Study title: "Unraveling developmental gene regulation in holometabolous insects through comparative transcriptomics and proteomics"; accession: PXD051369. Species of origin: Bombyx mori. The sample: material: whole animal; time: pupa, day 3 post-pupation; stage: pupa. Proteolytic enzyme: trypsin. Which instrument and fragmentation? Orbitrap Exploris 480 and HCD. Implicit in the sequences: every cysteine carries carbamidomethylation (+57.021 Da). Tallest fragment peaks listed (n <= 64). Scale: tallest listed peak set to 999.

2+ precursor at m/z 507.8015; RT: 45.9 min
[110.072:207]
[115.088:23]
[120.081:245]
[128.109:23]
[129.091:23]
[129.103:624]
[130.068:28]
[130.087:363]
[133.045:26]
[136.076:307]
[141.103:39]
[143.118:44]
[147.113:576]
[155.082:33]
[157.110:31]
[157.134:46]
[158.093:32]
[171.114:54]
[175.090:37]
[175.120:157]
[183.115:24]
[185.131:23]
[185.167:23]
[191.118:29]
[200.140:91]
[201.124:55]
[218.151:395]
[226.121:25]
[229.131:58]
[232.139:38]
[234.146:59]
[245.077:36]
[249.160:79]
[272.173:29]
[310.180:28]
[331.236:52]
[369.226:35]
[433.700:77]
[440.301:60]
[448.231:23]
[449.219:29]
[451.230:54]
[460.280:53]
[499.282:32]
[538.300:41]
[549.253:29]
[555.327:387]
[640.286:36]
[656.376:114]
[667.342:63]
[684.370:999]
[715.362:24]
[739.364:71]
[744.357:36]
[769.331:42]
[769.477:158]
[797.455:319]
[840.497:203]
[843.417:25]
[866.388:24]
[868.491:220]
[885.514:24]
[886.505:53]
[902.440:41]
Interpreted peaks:
mz,ion
129.103,y1-H2O+
130.087,y1-NH3+
143.118,int(AV-CO)
147.113,y1+
171.114,int(AV)
200.140,y2-H2O+
201.124,y2-NH3+
218.151,y2+
245.077,int(DE)
331.236,y3+
440.301,b4+
460.280,y4+
538.300,b5-NH3+
555.327,b5+
656.376,a6+
667.342,b6-NH3+
684.370,b6+
797.455,b7+
840.497,a8+
868.491,b8+
Potential peptides:
1) RLAVDEIAK: very high
Molecular formula: C44H79N13O14; Error: +1.5 ppm; Explained intensity: 66%; Cleavages seen: 5 of 8; Source protein: 26S proteasome non-ATPase regulatory subunit 5 (A0A8R2APU6); Residues: 104-112; Protein's organism: Bombyx mori; Stretches of unproven order: R1-V4